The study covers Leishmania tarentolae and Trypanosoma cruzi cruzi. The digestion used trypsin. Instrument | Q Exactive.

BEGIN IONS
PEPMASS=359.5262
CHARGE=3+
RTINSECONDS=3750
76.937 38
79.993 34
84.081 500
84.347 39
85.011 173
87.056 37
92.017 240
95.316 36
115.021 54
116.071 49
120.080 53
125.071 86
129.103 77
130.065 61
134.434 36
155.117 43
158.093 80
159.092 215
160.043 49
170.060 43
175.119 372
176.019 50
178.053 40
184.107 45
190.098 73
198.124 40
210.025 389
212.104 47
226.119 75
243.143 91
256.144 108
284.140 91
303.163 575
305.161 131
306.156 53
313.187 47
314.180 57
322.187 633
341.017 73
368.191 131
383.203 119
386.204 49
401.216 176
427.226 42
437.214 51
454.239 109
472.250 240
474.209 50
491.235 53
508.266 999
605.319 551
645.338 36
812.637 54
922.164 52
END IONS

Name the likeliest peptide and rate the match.
  NKGTAPWFR (very strong, 99%)

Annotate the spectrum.
84.081 imm K-NH3 | 87.056 a1 | 120.080 imm F | 158.093 y1-NH3 | 159.092 imm W | 175.119 y1 | 226.119 b2-NH3 | 243.143 b2 | 256.144 int(PW-CO) | 284.140 int(PW) | 303.163 y4++ | 305.161 y2-NH3 | 322.187 y2 | 383.203 b4-H2O | 401.216 b4 | 454.239 b5-H2O | 472.250 b5 | 491.235 y3-NH3 | 508.266 y3 | 605.319 y4

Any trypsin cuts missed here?
1 found, after K2.

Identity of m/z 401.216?
The signal at m/z 401.216 is annotated b4: the first 4 residues (NKGT), charge 1+.

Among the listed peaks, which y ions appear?
y1, y2, y3 and y4.

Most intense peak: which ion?
Ion y3 is the peak at m/z 508.266: the last 3 residues (WFR), charge 1+.